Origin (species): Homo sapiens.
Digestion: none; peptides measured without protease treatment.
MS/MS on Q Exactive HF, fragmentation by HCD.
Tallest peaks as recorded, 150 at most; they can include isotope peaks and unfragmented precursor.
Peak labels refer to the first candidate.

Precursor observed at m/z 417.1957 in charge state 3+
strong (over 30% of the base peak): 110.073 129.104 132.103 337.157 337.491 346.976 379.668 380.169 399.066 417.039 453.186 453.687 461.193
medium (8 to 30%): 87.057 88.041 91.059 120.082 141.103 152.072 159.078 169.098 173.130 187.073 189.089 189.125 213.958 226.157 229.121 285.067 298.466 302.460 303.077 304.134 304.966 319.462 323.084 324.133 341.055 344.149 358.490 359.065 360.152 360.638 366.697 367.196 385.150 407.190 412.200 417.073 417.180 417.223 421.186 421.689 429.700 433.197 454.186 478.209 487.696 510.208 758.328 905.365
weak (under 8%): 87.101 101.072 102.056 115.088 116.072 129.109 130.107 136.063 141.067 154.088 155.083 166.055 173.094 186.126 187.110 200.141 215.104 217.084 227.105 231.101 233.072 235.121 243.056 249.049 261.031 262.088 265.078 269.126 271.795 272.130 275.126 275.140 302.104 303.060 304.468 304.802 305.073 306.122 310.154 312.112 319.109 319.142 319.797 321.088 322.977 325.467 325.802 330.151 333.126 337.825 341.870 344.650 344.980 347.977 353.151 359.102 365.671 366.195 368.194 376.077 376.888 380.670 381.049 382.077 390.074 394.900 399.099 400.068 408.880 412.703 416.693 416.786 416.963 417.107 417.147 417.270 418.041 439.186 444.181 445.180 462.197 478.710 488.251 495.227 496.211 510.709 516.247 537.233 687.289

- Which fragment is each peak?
  132.10 -> y1 +L | 187.07 -> b2 +GE | 324.13 -> b3 +H | 461.19 -> b4 +H | 231.10 -> b4(2+) | 687.29 -> b6 +PE | 344.15 -> b6(2+) | 758.33 -> b7 +A | 379.67 -> b7(2+) | 905.37 -> b8 +M[+15.9949] | 453.19 -> b8(2+) | 510.21 -> b9(2+) +N | 306.12 -> b3-H2O | 444.18 -> b8-H2O(2+) | 159.08 -> a2 | 433.20 -> a4 | 333.13 -> internal AM[+15.9949]N | 445.18 -> internal PEAM[+15.9949] | 87.06 -> imm. N | 102.06 -> imm. E | 110.07 -> imm. H | 344.65 -> b6(2+)+i | 380.17 -> b7(2+)+i | 380.67 -> b7(2+)+2i | 453.69 -> b8(2+)+i | 454.19 -> b8(2+)+2i | 462.20 -> b4+i | 510.71 -> b9(2+)+i

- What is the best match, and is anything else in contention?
  - GEHHPEAM[+15.9949]NVL - 99%